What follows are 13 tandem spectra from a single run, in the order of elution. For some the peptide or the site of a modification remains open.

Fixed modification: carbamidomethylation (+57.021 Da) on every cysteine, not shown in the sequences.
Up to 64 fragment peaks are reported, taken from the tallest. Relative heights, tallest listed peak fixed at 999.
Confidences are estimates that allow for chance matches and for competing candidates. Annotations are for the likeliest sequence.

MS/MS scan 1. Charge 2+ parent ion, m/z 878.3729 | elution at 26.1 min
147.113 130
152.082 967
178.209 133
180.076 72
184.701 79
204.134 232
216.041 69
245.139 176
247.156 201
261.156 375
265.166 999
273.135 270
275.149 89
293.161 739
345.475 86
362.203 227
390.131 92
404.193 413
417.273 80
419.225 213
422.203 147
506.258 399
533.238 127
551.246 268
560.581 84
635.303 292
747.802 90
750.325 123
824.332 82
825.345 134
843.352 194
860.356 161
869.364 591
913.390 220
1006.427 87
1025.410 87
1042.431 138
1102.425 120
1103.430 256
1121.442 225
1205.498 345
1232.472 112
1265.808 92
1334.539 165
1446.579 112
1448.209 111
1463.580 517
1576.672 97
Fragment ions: 147.113 = y1 +K | 204.134 = y2 +G | 261.156 = y3 +G | 362.203 = y4 +T | 419.225 = y5 +G | 506.258 = y6 +S | 635.303 = y7 +E | 750.325 = y8 +D | 913.390 = y9 +Y | 1042.431 = y10 +E | 1205.498 = y11 +Y | 1334.539 = y12 +E | 1463.580 = y13 +E | 1576.672 = y14 +I | 180.076 = b1 +(+42.01)-H | 293.161 = b2 +I | 422.203 = b3 +E | 551.246 = b4 +E | 843.352 = b6 +YE | 1121.442 = b8 +YD | 1025.410 = y10-NH3 | 275.149 = b2-H2O | 404.193 = b3-H2O | 533.238 = b4-H2O | 825.345 = b6-H2O | 1103.430 = b8-H2O | 1232.472 = b9-H2O | 152.082 = a1 | 265.166 = a2 | 869.364 = p-H2O(2+)
Assignment: (+42.01)-HIEEYEYDESGTGGK, good
Modified residues: acetylation on the N-terminus; Error: +2.3 ppm; Backbone bonds with an ion: 14 of 14; Species: Flavobacterium johnsoniae; Precursor neutral mass: 1754.731 Da

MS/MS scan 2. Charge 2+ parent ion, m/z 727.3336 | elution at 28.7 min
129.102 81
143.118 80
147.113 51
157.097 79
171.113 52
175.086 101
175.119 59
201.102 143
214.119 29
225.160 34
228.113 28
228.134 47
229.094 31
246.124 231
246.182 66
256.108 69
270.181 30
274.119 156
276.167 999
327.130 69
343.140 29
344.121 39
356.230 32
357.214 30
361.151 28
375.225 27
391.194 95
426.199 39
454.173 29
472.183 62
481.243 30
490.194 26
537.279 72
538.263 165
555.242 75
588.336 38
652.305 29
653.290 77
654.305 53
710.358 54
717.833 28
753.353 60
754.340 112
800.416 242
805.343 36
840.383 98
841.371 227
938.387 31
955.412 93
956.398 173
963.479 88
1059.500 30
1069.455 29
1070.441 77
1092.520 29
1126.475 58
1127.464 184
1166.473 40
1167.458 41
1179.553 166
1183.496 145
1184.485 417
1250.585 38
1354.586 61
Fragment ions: 175.119 = y1 +R | 276.167 = y2 +T | 391.194 = y3 +N(+0.98) | 538.263 = y4 +F | 653.290 = y5 +D | 754.340 = y6 +T | 841.371 = y7 +S | 956.398 = y8 +D | 1070.441 = y9 +N | 1127.464 = y10 +G | 1184.485 = y11 +G | 1354.586 = y13 +GL | 157.097 = b2 +VG | 270.181 = b3 +L | 938.387 = y8-H2O | 1166.473 = y11-H2O | 1167.458 = y11-NH3 | 481.243 = b6-NH3 | 129.102 = a2 | 143.118 = int. GL-CO | 171.113 = int. GL | 228.134 = int. GLG | 229.094 = int. GGN | 344.121 = int. GGND
Assignment: VGLGGNDSTDFN(+0.98)TR, firm
Modified residues: deamidation on N12; Error: +3.1 ppm; Backbone bonds with an ion: 13 of 13; Species: Flavobacterium johnsoniae; Precursor neutral mass: 1452.653 Da

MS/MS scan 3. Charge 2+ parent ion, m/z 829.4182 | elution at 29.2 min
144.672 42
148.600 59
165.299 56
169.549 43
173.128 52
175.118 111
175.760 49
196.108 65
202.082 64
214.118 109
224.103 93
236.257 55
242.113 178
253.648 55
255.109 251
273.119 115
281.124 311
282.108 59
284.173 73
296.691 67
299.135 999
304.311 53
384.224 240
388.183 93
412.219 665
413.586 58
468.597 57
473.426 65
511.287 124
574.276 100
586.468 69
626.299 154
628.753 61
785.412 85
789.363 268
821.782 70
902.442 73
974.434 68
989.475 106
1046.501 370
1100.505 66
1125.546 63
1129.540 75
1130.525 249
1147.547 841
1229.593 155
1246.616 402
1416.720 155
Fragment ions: 284.173 = y2 +HK | 626.299 = y5 +NNN | 789.363 = y6 +Y | 902.442 = y7 +I | 989.475 = y8 +S | 1046.501 = y9 +G | 1147.547 = y10 +T | 574.276 = y10(2+) | 1246.616 = y11 +V | 1416.720 = y13 +GL | 242.113 = b2 +(+26.02)-NT | 299.135 = b3 +G | 412.219 = b4 +L | 511.287 = b5 +V | 1130.525 = y10-NH3 | 1229.593 = y11-NH3 | 224.103 = b2-H2O | 281.124 = b3-H2O | 282.108 = b3-NH3 | 214.118 = a2 | 384.224 = a4
Assignment: (+26.02)-NTGLVTGSIYNNNHK, good
Modified residues: an acetaldehyde adduct on the N-terminus; Error: -0.1 ppm; Backbone bonds with an ion: 10 of 14; Species: Flavobacterium johnsoniae; Precursor neutral mass: 1656.822 Da

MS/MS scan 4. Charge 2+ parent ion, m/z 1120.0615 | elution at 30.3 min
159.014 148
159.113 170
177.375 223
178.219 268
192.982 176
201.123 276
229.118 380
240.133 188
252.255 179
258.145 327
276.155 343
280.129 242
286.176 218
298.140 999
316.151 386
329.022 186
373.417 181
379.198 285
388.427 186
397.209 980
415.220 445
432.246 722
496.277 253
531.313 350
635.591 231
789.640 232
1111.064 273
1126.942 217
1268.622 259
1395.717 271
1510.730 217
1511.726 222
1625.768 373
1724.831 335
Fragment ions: 276.155 = y2 +EK | 432.246 = y4 +GV | 531.313 = y5 +V | 1395.717 = y12 | 1510.730 = y13 +D | 1625.768 = y14 +D | 1724.831 = y15 +V | 229.118 = b2 +EV | 316.151 = b3 +S | 415.220 = b4 +V | 258.145 = y2-H2O | 298.140 = b3-H2O | 397.209 = b4-H2O | 496.277 = b5-H2O | 201.123 = a2 | 286.176 = int. VSV | 1511.726 = y13 13C
Assignment: EVSVVVDDKNQTTYEVGVEK at M+1, firm
Modified residues: none; Backbone bonds with an ion: 10 of 19; Species: Flavobacterium johnsoniae; Precursor neutral mass: 2238.108 Da (M+1 peak)

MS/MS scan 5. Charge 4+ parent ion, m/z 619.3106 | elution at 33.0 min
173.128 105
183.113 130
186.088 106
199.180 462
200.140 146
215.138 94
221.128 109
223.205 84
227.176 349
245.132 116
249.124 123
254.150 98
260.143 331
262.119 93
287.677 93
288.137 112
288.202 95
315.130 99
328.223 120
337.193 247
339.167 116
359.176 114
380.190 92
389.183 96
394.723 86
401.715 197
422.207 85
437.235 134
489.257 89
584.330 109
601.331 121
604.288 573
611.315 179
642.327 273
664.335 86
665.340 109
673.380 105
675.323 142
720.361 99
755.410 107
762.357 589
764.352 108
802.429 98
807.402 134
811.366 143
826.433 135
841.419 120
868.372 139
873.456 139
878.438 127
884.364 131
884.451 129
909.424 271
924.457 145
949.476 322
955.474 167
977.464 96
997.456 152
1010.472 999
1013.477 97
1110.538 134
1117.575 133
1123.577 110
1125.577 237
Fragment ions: 884.364 = y7 | 997.456 = y8 +L | 1110.538 = y9 +I | 489.257 = b4 | 245.132 = b4(2+) | 673.380 = b6 +LA | 337.193 = b6(2+) | 802.429 = b7 +E | 401.715 = b7(2+) | 873.456 = b8 +A | 437.235 = b8(2+) | 200.140 = y2-H2O | 584.330 = b5-H2O
Assignment: HIHTLAEAYGATVILHTDH(+15.99)CAK, speculative / HIHTLAEAYGATVILH(+15.99)TDHCAK, speculative
Precursor neutral mass: 2473.213 Da

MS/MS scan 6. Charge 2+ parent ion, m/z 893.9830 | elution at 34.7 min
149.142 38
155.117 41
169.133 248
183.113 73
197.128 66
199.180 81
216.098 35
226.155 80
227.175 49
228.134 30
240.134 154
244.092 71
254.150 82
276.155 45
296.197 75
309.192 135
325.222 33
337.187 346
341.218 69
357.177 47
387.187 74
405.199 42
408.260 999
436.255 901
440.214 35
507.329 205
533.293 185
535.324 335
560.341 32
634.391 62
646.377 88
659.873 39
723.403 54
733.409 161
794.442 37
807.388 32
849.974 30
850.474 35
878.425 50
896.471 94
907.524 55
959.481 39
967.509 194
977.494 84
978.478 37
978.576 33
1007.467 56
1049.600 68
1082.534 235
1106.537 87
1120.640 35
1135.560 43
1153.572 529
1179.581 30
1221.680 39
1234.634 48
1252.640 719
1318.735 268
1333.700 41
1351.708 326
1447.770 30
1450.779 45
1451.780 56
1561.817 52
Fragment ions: 276.155 = y2 +EK | 405.199 = y3 +E | 533.293 = y4 +K | 646.377 = y5 +L | 733.409 = y6 +S | 896.471 = y7 +Y | 967.509 = y8 +A | 1082.534 = y9 +D | 1153.572 = y10 +A | 1252.640 = y11 +V | 1351.708 = y12 +V | 1450.779 = y13 +V | 183.113 = b2 +(+26.02)-VG | 240.134 = b3 +G | 337.187 = b4 +P | 436.255 = b5 +V | 535.324 = b6 +V | 634.391 = b7 +V | 387.187 = y3-H2O | 1135.560 = y10-H2O | 1234.634 = y11-H2O | 1333.700 = y12-H2O | 155.117 = a2 | 309.192 = a4 | 408.260 = a5 | 507.329 = a6 | 169.133 = int. PV-CO | 197.128 = int. PV | 254.150 = int. GPV | 296.197 = int. PVV | 357.177 = int. VADA | 1451.780 = y13 13C
Assignment: (+26.02)-VGGPVVVADAYSLKEEK, good
Modified residues: an acetaldehyde adduct on the N-terminus; Error: +0.1 ppm; Backbone bonds with an ion: 14 of 16; Species: Flavobacterium johnsoniae; Precursor neutral mass: 1785.951 Da

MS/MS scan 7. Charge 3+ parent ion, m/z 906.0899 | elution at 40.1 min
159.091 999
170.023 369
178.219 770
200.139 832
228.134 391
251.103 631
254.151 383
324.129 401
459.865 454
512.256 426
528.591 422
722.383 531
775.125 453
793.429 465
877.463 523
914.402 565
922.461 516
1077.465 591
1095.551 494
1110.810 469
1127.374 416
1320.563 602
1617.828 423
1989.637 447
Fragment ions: 722.383 = y6 | 793.429 = y7 +A | 922.461 = y8 +E | 914.402 = b9 | 1077.465 = b10 +Y | 1320.563 = b12 +WG | 324.129 = int. GHE | 159.091 = immonium W
Assignment: VAAAGHEDYYWGMGLTAEAVANQYK at M+1, good
Modified residues: none; Backbone bonds with an ion: 6 of 24; Species: Flavobacterium johnsoniae; Precursor neutral mass: 2715.248 Da (M+1 peak)

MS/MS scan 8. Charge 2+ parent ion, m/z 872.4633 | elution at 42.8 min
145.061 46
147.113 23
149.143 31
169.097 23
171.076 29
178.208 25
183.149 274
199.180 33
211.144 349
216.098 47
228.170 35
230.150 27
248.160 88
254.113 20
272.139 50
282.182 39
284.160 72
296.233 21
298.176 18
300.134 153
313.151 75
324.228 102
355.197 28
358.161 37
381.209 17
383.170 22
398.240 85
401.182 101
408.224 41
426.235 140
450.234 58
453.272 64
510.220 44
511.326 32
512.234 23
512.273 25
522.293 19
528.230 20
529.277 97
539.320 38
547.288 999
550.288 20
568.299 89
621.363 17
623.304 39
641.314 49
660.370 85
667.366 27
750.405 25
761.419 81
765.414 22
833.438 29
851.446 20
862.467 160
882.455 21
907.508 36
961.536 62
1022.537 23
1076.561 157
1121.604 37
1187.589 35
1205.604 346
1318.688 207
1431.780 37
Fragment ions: 147.113 = y1 +K | 248.160 = y2 +T | 450.234 = y3 +W(+15.99) | 547.288 = y4 +P | 660.370 = y5 +L | 761.419 = y6 +T | 862.467 = y7 +T | 961.536 = y8 +V | 1076.561 = y9 +D | 1205.604 = y10 +E | 1318.688 = y11 +I | 1431.780 = y12 +L | 145.061 = b2 +SG | 216.098 = b3 +A | 313.151 = b4 +P | 426.235 = b5 +L | 539.320 = b6 +I | 882.455 = b9 +EDV | 230.150 = y2-H2O | 529.277 = y4-H2O | 1187.589 = y10-H2O | 408.224 = b5-H2O | 398.240 = a5 | 511.326 = a6 | 169.097 = int. AP | 183.149 = int. PL-CO | 211.144 = int. PL | 272.139 = int. PW(+15.99)-CO | 282.182 = int. APL | 300.134 = int. PW(+15.99) | 324.228 = int. PLI | 358.161 = int. IED | 383.170 = int. PW(+15.99)T-H2O | 401.182 = int. PW(+15.99)T | 453.272 = int. PLIE | 568.299 = int. PLIED | 667.366 = int. PLIEDV
Assignment: SGAPLIEDVTTLPW(+15.99)TK, good
Modified residues: oxidation on W14; Error: +1.7 ppm; Backbone bonds with an ion: 14 of 15; Species: Flavobacterium johnsoniae; Precursor neutral mass: 1742.912 Da

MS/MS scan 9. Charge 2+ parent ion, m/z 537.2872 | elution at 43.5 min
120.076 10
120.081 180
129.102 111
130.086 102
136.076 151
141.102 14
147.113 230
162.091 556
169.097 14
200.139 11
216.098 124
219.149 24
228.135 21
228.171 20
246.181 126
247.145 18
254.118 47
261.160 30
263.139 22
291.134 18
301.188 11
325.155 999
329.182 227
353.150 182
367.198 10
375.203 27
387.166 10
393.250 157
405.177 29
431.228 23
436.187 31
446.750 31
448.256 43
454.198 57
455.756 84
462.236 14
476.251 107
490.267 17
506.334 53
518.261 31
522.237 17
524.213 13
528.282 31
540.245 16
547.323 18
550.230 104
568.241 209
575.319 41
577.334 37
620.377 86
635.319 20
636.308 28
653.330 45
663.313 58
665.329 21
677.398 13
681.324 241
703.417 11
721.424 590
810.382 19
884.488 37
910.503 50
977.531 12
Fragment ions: 147.113 = y1 +K | 246.181 = y2 +V | 393.250 = y3 +F | 506.334 = y4 +I | 620.377 = y5 +N | 721.424 = y6 +T | 884.488 = y7 +Y | 353.150 = b2 +(+26.02)-YY | 454.198 = b3 +T | 568.241 = b4 +N | 681.324 = b5 +I | 129.102 = y1-H2O | 130.086 = y1-NH3 | 228.171 = y2-H2O | 703.417 = y6-H2O | 436.187 = b3-H2O | 550.230 = b4-H2O | 663.313 = b5-H2O | 810.382 = b6-H2O | 162.091 = a1 | 325.155 = a2 | 540.245 = a4 | 653.330 = a5 | 528.282 = p-H2O(2+) | 200.139 = int. NI-CO | 216.098 = int. TN | 219.149 = int. FV-CO | 228.135 = int. NI | 247.145 = int. FV | 261.160 = int. IF | 329.182 = int. TNI | 375.203 = int. NIF | 476.251 = int. TNIF | 120.081 = immonium F | 136.076 = immonium Y
Assignment: (+26.02)-YYTNIFVK, fair
Precursor neutral mass: 1072.560 Da

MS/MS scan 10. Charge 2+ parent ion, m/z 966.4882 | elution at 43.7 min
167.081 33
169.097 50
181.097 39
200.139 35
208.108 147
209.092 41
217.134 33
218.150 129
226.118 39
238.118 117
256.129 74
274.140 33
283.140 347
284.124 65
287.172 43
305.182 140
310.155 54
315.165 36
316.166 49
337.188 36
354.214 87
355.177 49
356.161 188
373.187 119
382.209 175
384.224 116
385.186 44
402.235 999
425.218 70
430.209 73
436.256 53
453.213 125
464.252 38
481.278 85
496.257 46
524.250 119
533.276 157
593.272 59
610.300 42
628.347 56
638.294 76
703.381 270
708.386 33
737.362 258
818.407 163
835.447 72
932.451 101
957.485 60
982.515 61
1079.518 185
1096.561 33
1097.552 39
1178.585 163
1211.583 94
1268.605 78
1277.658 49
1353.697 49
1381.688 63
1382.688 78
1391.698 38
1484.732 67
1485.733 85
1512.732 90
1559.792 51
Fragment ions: 218.150 = y2 +AK | 305.182 = y3 +S | 402.235 = y4 +P | 533.276 = y5 +M | 703.381 = y7 +GL | 818.407 = y8 +N(+0.98) | 932.451 = y9 +N | 1079.518 = y10 +F | 1178.585 = y11 +V | 1277.658 = y12 +V | 1391.698 = y13 +N | 1559.792 = y15 +PA | 226.118 = b2 +QP | 373.187 = b3 +F | 200.139 = y2-H2O | 287.172 = y3-H2O | 384.224 = y4-H2O | 628.347 = y6-H2O | 208.108 = b2-H2O | 209.092 = b2-NH3 | 355.177 = b3-H2O | 356.161 = b3-NH3 | 453.213 = b4-NH3 | 524.250 = b5-NH3 | 638.294 = b6-NH3 | 737.362 = b7-NH3 | 835.447 = b8-H2O | 982.515 = b9-H2O | 1096.561 = b10-H2O | 1211.583 = b11-H2O | 1268.605 = b12-H2O | 1381.688 = b13-H2O | 1512.732 = b14-H2O | 957.485 = p-H2O(2+) | 169.097 = int. PA | 238.118 = int. PSA-H2O | 256.129 = int. PSA | 283.140 = int. PAN | 316.166 = int. FPA | 382.209 = int. PANV | 430.209 = int. FPAN | 481.278 = int. PANVV | 1382.688 = b13-H2O 13C
Assignment: QPFPANVVFNN(+0.98)GLMPSAK, firm
Modified residues: deamidation on N11; Error: +0.4 ppm; Backbone bonds with an ion: 13 of 17; Species: Flavobacterium johnsoniae; Precursor neutral mass: 1930.962 Da

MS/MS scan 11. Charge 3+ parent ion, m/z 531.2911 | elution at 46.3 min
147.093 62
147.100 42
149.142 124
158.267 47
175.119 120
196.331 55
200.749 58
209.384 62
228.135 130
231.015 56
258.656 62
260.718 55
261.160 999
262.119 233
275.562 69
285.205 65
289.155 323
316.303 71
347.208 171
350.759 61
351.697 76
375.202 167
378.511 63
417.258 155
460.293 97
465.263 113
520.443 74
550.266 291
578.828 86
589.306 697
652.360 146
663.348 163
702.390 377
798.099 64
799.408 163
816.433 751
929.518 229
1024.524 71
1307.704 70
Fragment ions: 175.119 = y1 +R | 417.258 = y3 +NK | 589.306 = y5 +GD | 702.390 = y6 +L | 351.697 = y6(2+) | 816.433 = y7 +N | 929.518 = y8 +I | 465.263 = y8(2+) | 578.828 = y11(2+) +GGL | 652.360 = y12(2+) +F | 289.155 = b2 +(+26.02)-YV | 550.266 = b5 +FGG | 663.348 = b6 +L | 285.205 = y2-H2O | 799.408 = y7-NH3 | 261.160 = a2 | 228.135 = int. IN | 262.119 = int. FGG | 375.202 = int. FGGL
Assignment: (+26.02)-YVFGGLINLGDNKR, good
Modified residues: an acetaldehyde adduct on the N-terminus; Error: -0.2 ppm; Backbone bonds with an ion: 9 of 13; Species: Flavobacterium johnsoniae; Precursor neutral mass: 1590.851 Da

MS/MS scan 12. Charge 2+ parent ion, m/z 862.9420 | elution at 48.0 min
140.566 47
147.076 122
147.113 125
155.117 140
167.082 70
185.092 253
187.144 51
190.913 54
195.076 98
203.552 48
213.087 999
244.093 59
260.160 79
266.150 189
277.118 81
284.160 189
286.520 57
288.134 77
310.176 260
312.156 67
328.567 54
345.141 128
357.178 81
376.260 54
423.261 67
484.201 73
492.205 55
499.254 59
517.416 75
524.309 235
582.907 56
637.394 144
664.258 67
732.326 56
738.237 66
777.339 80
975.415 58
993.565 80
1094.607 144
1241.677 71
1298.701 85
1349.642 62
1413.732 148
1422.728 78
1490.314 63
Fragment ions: 147.113 = y1 +K | 310.176 = y2 +Y | 423.261 = y3 +L | 524.309 = y4 +T | 637.394 = y5 +I | 993.565 = y8 +NEI | 1094.607 = y9 +T | 1241.677 = y10 +F | 1298.701 = y11 +G | 1413.732 = y12 +D | 213.087 = b2 +(+26.02)-EG | 312.156 = b3 +V | 484.201 = b5 +DG | 732.326 = b7 +FT | 975.415 = b9 +NE | 195.076 = b2-H2O | 185.092 = a2 | 284.160 = a3 | 244.093 = int. NE | 345.141 = int. TNE | 357.178 = int. NEI
Assignment: (+26.02)-EGVDGFTNEIITLYK, good
Modified residues: an acetaldehyde adduct on the N-terminus; Error: +1.5 ppm; Backbone bonds with an ion: 12 of 14; Species: Flavobacterium johnsoniae; Precursor neutral mass: 1723.869 Da

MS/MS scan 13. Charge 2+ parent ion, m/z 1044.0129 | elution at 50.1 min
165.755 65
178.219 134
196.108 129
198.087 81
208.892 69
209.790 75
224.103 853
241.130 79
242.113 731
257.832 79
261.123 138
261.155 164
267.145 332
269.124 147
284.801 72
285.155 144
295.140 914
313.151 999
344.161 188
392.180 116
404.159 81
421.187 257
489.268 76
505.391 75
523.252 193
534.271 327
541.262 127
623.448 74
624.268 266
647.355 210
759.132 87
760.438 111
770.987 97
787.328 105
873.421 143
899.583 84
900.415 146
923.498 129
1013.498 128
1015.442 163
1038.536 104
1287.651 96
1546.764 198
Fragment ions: 261.155 = y2 +NK | 421.187 = y3 +C | 534.271 = y4 +L | 647.355 = y5 +L | 760.438 = y6 +L | 923.498 = y7 +Y | 1038.536 = y8 +D | 1546.764 = y12 | 242.113 = b3 +(+26.02)-GGT | 313.151 = b4 +A | 541.262 = b6 +LD | 404.159 = y3-NH3 | 224.103 = b3-H2O | 295.140 = b4-H2O | 523.252 = b6-H2O | 285.155 = a4 | 261.123 = int. PY | 392.180 = int. DYL | 624.268 = int. PYTFD | 787.328 = int. PYTFDY
Assignment: (+26.02)-GGTALDPYTFDYLLLCNK, good
Modified residues: an acetaldehyde adduct on the N-terminus; Error: +1.5 ppm; Backbone bonds with an ion: 10 of 17; Species: Flavobacterium johnsoniae; Precursor neutral mass: 2086.011 Da

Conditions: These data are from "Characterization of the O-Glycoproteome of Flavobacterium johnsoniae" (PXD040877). The biological material was derived from Flavobacterium johnsoniae UW101. Conditions of this sample: strain: UW101; extract: SDS-PAGE gel bands, trypsin digest. Digestion protease: trypsin. What were the spectra measured on? Orbitrap Fusion Lumos.